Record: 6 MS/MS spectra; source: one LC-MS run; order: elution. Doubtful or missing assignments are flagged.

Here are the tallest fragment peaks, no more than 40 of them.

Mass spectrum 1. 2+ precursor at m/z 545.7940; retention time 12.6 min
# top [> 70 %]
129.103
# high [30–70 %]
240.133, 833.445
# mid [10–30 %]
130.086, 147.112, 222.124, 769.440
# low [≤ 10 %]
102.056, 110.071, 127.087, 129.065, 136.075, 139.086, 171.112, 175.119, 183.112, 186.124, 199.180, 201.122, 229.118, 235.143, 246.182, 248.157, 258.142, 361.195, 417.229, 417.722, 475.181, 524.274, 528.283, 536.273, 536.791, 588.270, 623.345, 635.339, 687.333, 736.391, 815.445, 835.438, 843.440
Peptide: EKPTM(ox)ELVK
Confidence: confident
Backbone bonds with an ion: 5 of 8
Ion assignments:
147.11  y1
246.18  y2
635.34  y5
736.39  y6
833.45  y7
417.23  y7(2+)
258.14  b2
129.10  y1-H2O
130.09  y1-NH3
769.44  y7-CH4SO
815.45  y7-H2O
240.13  b2-H2O
102.06  a1
536.79  precursor-H2O(2+)
588.27  internal-PTM(ox)EL
687.33  internal-PTM(ox)ELV

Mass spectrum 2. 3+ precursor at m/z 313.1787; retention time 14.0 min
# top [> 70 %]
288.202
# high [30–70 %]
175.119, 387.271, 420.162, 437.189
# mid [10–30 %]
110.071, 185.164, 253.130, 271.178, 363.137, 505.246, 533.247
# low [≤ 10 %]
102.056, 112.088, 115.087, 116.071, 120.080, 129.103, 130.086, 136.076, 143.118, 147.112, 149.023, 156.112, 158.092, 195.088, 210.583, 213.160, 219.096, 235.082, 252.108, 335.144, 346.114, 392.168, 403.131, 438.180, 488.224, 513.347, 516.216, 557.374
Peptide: ENHGIVIR
Confidence: possible
Other contenders: ENHGIVLR [possible]
I/L variants: identical fragment masses.
Ion assignments (best match):
175.12  y1
288.20  y2
387.27  y3
557.37  y5
438.18  b4
158.09  y1-NH3
271.18  y2-NH3
363.14  b3-H2O
420.16  b4-H2O
210.58  b4-H2O(2+)
533.25  b5-H2O
102.06  a1
185.16  internal-IV-CO
195.09  internal-HG
213.16  internal-IV
252.11  internal-NH
110.07  H immonium
112.09  R-NH3 immonium

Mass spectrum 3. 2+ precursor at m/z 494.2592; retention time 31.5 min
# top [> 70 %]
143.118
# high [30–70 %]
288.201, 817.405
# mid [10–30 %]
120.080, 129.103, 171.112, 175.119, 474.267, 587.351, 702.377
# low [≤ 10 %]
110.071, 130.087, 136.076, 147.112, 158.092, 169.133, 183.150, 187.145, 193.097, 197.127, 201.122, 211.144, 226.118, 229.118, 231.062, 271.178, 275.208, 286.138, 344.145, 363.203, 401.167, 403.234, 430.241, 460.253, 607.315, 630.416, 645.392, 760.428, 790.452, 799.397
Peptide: GLDDIADIR
Confidence: confident
Backbone bonds with an ion: 7 of 8
Ion assignments:
175.12  y1
288.20  y2
403.23  y3
474.27  y4
587.35  y5
702.38  y6
817.41  y7
171.11  b2
286.14  b3
401.17  b4
158.09  y1-NH3
271.18  y2-NH3
799.40  y7-H2O
143.12  a2
201.12  internal-LD-CO
229.12  internal-LD
231.06  internal-DD
344.15  internal-LDD

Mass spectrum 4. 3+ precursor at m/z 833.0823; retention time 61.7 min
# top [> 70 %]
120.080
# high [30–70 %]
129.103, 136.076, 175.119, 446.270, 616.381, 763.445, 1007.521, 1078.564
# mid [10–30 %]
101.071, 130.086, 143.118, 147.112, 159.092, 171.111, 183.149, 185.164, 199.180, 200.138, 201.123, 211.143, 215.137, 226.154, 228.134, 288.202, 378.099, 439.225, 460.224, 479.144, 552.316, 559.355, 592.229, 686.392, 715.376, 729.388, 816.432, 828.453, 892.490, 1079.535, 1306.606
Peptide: VPNQLYLTM(ox)DDLADEFGIGTLR
Confidence: confident
Backbone bonds with an ion: 14 of 21
Ion assignments:
175.12  y1
288.20  y2
446.27  y4
559.36  y5
616.38  y6
763.45  y7
892.49  y8
1007.52  y9
1078.56  y10
439.23  b4
552.32  b5
715.38  b6
828.45  b7
1306.61  b11
143.12  internal-GI-CO
171.11  internal-GI
215.14  internal-LT
228.13  internal-GIG
378.10  internal-M(ox)DD
479.14  internal-TM(ox)DD
101.07  Q immonium
120.08  F immonium
136.08  Y immonium

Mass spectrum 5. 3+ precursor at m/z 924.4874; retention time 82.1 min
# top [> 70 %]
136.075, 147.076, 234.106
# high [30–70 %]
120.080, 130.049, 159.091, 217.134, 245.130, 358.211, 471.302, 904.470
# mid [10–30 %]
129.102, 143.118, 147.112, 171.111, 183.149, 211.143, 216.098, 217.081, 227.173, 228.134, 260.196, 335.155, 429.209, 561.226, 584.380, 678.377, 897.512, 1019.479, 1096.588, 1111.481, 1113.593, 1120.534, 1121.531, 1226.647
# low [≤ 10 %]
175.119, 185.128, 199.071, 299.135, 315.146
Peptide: MIILLNQATDIINLWQQSGGNLTSQ
Confidence: probable
Backbone bonds with an ion: 10 of 24
Ion assignments:
147.08  y1
234.11  y2
335.16  y3
1019.48  y10
245.13  b2
358.21  b3
471.30  b4
584.38  b5
897.51  b8
1113.59  b10
130.05  y1-NH3
216.10  y2-H2O
217.08  y2-NH3
1096.59  b10-NH3
217.13  a2
227.17  internal-II
228.13  internal-LN
315.15  internal-WQ
159.09  W immonium

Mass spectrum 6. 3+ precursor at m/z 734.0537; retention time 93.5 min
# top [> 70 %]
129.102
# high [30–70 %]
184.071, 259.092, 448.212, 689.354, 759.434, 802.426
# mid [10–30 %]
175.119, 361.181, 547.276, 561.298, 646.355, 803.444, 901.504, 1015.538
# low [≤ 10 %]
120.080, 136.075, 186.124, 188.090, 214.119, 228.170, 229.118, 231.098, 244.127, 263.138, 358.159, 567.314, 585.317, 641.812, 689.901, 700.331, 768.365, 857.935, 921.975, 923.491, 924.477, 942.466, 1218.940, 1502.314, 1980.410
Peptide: EEVKVEVEDKNVLQISGER
Confidence: confident
Backbone bonds with an ion: 13 of 18
Ion assignments:
175.12  y1
361.18  y3
448.21  y4
561.30  y5
689.35  y6
802.43  y7
901.50  y8
1015.54  y9
857.94  y15(2+)
921.98  y16(2+)
259.09  b2
358.16  b3
585.32  b5
942.47  b8
567.31  b5-H2O
924.48  b8-H2O
641.81  b11-NH3(2+)
231.10  a2
186.12  internal-NV-CO
214.12  internal-NV
228.17  internal-VK
229.12  internal-EV
244.13  internal-DK

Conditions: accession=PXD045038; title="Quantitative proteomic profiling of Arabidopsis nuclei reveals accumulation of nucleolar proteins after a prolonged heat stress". The sample originates from Arabidopsis thaliana. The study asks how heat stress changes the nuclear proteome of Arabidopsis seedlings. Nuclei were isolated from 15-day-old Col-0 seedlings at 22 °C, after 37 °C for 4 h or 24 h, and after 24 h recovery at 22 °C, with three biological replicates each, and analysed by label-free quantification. Percoll-gradient nuclei isolation from seedlings; nuclear proteins stacked in SDS-PAGE gel, in-gel trypsin digestion; nanoAcquity nanoLC coupled to Q Exactive Plus, data-dependent acquisition, label-free XIC quantification (Proline). Recorded for this sample: strain: Col-0; material: seedling nuclei; time: 15-day-old seedlings; medium: MS medium with 1% sucrose; extract: nuclear protein extract. enzyme=trypsin. MS instrument: Q Exactive Plus.